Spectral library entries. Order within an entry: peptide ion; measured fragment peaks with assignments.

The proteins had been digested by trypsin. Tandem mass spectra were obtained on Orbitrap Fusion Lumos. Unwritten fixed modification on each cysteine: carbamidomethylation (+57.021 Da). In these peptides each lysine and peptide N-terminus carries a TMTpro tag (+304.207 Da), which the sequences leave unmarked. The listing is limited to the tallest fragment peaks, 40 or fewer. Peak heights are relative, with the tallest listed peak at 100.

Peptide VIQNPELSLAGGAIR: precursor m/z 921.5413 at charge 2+
175.1186 15 y1,
226.8184 27,
230.1696 10,
305.2143 16 whole tag,
376.2880 27 a1,
399.2092 6,
404.2834 66 b1,
434.2569 25,
473.2830 7 y5,
505.2945 29,
517.3672 35 b2,
544.3201 6 y6,
624.3676 15,
645.4257 27 b3,
652.3619 35,
731.4735 7 a4,
744.4352 12 y8,
759.4683 38 b4,
857.5190 25 y9,
913.0417 19,
985.5608 9 b6,
1083.6147 63 y11,
1098.6512 6 b7,
1180.6344 8 y12-NH3,
1190.5939 35,
1197.6567 29 y12,
1308.6912 9 y13-NH3,
1325.7157 37 y13,
1330.6635 6,
1337.6624 8,
1408.6942 16,
1438.8002 55 y14,
1443.7494 6,
1537.8813 10,
1609.9127 10,
1663.9008 10,
1680.9579 100,
1684.9340 30,
1685.8479 12,
1686.9871 53
Posterior probability: 99%

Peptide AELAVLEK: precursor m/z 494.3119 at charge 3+
185.1647 4 internal-VL-CO,
213.1595 3 internal-VL,
215.1388 4 internal-EL-CO,
226.1642 2 y1++,
226.8217 13,
230.1701 2,
233.1810 2,
243.1340 4 internal-EL,
281.6795 5 y2-H2O++,
305.2149 4 whole tag,
309.6929 3,
345.2107 4,
347.2276 1 y3++,
348.2571 1 a1,
376.2521 7 b1,
388.2869 3,
450.3185 2,
451.3204 46 y1,
477.2996 3 a2,
504.2909 2,
505.2945 37 b2,
562.3525 10 y2-H2O,
579.3604 2,
580.3627 56 y2,
590.3843 6 a3,
617.3758 2,
618.3785 62 b3,
661.4194 6 a4,
675.4387 1 y3-H2O,
688.4118 5,
689.4153 100 b4,
693.4467 24 y3,
760.4916 3 a5,
787.4820 2,
788.4838 33 b5,
792.5148 3 y4
Posterior probability: 99%

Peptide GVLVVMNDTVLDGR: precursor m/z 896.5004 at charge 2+
175.1182 7 y1,
226.8243 20,
230.1693 9,
232.1395 100 y2,
305.2132 6 whole tag,
347.1653 8 y3,
362.2345 26 b1,
433.3077 17 a2,
443.2231 6 y4-NH3,
460.2499 6 y4,
461.3027 41 b2,
546.3920 6 a3,
574.3864 51 b3,
645.4581 6 a4,
660.3648 80 y6,
673.4547 58 b4,
772.5226 40 b5,
775.3913 7 y7,
887.4916 12 prec-H2O++,
889.4319 7 y8,
903.5630 11 b6,
1020.4731 22 y9,
1119.5405 35 y10,
1132.6322 22 b8,
1218.6100 26 y11,
1233.6786 6 b9,
1331.6925 31 y12,
1332.7156 7,
1400.7083 5,
1430.7664 10 y13,
1487.7839 11,
1559.8153 9,
1560.8514 17 b12,
1562.8234 11,
1613.8300 11,
1619.8505 9,
1630.8522 66,
1631.8510 92,
1634.8611 64,
1636.8699 69
Posterior probability: 99%